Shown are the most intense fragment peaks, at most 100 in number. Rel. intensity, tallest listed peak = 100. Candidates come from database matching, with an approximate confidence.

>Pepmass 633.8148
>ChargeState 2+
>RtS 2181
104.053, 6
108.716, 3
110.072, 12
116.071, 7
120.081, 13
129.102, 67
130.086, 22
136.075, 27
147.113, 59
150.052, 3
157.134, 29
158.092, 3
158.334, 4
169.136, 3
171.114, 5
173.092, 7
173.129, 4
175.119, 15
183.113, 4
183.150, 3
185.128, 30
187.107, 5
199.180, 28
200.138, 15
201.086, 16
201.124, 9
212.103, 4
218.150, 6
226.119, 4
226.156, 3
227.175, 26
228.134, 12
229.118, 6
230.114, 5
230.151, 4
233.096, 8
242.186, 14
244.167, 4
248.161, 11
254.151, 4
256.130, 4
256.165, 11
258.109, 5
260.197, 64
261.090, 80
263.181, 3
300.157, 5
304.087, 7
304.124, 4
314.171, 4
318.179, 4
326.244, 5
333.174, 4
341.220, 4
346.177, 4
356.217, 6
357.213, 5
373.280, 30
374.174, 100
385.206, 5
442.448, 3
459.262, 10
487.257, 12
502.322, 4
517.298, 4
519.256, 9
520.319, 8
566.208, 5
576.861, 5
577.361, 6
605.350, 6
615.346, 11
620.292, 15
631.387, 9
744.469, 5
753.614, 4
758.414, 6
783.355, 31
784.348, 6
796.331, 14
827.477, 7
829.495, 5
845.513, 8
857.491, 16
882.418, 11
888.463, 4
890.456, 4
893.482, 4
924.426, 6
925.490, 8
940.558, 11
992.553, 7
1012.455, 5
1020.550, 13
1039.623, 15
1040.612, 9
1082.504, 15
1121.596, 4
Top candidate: ALAEVYGTEDAK
Posterior probability: 99%
Molecular formula: C55H87N13O21; Mass error: +0.9 ppm; Explained intensity: 31%; Bonds covered: 8 of 11; From protein: Catalase-peroxidase (katG, A0ABY0UX98); Precursor neutral mass: 1265.615 Da; Residues the ladder does not order: A1-L2, G7-E9
Assignments:
129.102  y1-H2O
130.086  y1-NH3
136.075  imm Y
147.113  y1
157.134  a2
185.128  b2
200.138  y2-H2O
201.124  y2-NH3
218.150  y2
256.165  b3
300.157  int. AEV
314.171  int. LAE
333.174  y3
357.213  a4
385.206  b4
620.292  y6
783.355  y7
882.418  y8
1082.504  y10

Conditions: The sample was obtained from Maribacter sp. MAR_2009_72. Sample conditions: strain: MAR_2009_72 (DSM 29384); material: cells; medium: HaHa_100V with 0.3 g/L casamino acids; treatment: galactose; dose: 2 g/L; time: harvest at OD600 0.25. enzyme=trypsin. For these measurements the instrument was Q Exactive HF and fragmentation was done by HCD.